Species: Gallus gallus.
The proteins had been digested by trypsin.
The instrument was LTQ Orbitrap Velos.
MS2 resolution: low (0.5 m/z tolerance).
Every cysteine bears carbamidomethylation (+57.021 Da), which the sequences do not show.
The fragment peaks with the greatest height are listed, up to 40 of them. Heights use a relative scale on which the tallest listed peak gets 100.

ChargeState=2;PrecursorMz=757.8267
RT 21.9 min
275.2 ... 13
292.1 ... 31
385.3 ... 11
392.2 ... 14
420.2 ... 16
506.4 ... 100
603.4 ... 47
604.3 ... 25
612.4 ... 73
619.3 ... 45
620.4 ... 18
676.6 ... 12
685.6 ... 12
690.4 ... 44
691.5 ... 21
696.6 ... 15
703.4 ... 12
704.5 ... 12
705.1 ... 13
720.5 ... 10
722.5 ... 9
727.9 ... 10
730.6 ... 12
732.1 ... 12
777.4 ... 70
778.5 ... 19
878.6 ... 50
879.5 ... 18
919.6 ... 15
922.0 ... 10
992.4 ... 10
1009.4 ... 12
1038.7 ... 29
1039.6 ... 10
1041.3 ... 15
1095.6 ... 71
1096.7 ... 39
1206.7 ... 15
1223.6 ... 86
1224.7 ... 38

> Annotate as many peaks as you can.
275.2 [b2-NH3]; 292.1 [b2]; 392.2 [y3 or a3]; 420.2 [b3]; 506.4 [y4]; 612.4 [y11^2]; 619.3 [y5]; 620.4 [y5 13C]; 676.6 [y12^2]; 690.4 [y6]; 691.5 [y6 13C]; 777.4 [y7]; 778.5 [y7 13C]; 878.6 [y8]; 879.5 [y8 13C]; 992.4 [b9-NH3]; 1009.4 [b9]; 1038.7 [y9]; 1039.6 [y9 13C]; 1095.6 [y10]; 1096.7 [y10 13C]; 1223.6 [y11]; 1224.7 [y11 13C]

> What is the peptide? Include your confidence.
{"YQQGCTSALNCGR": 0.99}

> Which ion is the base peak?
m/z 506.4 = y4; the last 4 residues (NCGR), charge 1+.

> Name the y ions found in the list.
y4, y5, y6, y7, y8, y9, y10, y11 and y12.